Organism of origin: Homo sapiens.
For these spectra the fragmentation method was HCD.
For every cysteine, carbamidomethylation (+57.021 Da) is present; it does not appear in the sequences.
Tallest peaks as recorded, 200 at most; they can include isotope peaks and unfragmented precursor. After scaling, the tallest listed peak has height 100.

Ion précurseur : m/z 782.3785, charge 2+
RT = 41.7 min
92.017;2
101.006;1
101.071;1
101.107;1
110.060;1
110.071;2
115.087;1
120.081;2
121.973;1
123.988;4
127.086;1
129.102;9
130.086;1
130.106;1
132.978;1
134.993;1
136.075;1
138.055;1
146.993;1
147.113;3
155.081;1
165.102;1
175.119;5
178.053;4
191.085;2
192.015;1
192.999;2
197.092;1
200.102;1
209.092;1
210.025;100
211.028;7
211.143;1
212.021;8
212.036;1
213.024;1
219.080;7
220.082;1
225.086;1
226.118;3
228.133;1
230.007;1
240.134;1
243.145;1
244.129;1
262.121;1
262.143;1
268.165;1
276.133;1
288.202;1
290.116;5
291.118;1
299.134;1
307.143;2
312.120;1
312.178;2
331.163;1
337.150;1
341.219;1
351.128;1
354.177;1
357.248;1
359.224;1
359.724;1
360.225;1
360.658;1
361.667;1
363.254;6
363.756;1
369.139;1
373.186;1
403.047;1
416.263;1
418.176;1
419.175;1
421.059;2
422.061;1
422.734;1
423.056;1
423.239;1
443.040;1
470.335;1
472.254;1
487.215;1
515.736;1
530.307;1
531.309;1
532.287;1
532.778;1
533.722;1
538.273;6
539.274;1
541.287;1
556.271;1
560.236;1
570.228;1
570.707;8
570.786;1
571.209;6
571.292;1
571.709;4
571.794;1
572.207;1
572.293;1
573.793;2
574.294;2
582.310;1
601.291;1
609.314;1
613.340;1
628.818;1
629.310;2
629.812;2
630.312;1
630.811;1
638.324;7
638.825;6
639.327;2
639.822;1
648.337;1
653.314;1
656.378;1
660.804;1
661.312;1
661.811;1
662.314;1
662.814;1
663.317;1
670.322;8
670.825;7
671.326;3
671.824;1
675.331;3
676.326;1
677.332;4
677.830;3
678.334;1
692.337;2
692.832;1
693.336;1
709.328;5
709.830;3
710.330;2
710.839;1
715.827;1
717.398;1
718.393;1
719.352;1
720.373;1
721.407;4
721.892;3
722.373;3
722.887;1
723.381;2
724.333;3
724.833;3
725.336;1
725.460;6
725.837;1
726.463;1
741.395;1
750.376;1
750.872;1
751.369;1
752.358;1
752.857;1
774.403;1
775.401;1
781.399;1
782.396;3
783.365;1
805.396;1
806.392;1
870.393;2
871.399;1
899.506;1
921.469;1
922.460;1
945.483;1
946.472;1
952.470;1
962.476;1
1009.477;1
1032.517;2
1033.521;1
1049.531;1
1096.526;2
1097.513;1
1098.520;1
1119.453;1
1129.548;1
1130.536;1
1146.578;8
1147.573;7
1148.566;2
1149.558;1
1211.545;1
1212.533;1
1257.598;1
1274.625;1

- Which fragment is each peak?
  y9 1146.578, y9 M+1 1147.573, b2 219.080, y4 538.273, y1 175.119, b3 290.116, y5 675.331, b3-64 226.118, y2 312.178, immonium H 110.071, a2 191.085, y9(2+) 573.793, y10-17(2+) M+1 629.812, immonium F 120.081, y9(2+) M+1 574.294, y10-17(2+) 629.310, b4 418.176, y4 M+1 539.274, y7 921.469, b4-64 354.177, immonium Q 101.071, y6 774.403, y10-17(2+) M+2 630.312, b2-64 155.081, a3 262.121, parent-64(2+) M+1 750.872, y10-18(2+) 628.818, parent-64(2+) M+2 751.369, y9-17 1129.548, b2 M+1 220.082, parent-64(2+) 750.376, y8 1049.531, b3 M+1 291.118, y6 M+1 775.401, y10-17(2+) M+3 630.811, b4 M+1 419.175

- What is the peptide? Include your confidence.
  1) M[+15.9949]AAQPQFVHPEHR (99%)

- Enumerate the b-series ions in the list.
  b2, b3 and b4.

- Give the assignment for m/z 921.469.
  m/z 921.469 is assigned as y7, that is, the last 7 residues (FVHPEHR), charge 1+.

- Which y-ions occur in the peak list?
  y1, y2, y4, y5, y6, y7, y8 and y9.